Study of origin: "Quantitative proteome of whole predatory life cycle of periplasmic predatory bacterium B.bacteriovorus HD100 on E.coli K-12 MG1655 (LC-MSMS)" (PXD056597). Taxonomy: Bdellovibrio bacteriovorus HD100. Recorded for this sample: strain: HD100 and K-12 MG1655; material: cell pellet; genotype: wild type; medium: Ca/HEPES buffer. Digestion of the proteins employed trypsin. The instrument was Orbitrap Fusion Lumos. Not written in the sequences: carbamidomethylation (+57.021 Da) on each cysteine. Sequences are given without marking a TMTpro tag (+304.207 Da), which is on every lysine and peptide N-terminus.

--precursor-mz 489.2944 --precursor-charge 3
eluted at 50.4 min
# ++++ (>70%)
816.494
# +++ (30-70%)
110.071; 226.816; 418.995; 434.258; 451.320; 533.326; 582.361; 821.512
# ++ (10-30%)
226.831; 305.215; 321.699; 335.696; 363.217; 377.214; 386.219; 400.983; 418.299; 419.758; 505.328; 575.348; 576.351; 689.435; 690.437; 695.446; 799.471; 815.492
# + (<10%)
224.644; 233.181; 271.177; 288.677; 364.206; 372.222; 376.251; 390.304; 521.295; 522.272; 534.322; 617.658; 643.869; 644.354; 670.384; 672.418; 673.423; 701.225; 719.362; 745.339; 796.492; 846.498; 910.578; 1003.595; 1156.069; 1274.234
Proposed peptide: EVHTLMK (confident, 99%)
Elemental formula: C53[13C]14H114N12[15N]4O17S
Monoisotopic mass: 1464.8620 Da
Precursor mass error: -0.4 ppm
Source protein: 7-carboxy-7-deazaguanine synthase (queE, Q6MRN5)
Species: Bdellovibrio bacteriovorus
Residues the ladder does not order: none
Identified fragments: 110.07 imm. H | 305.22 cleaved tag | 335.70 b3++ | 377.21 b4-H2O++ | 386.22 b4++ | 434.26 b1 | 451.32 y1 | 505.33 a2 | 533.33 b2 | 582.36 y2 | 670.38 b3 | 695.45 y3 | 796.49 y4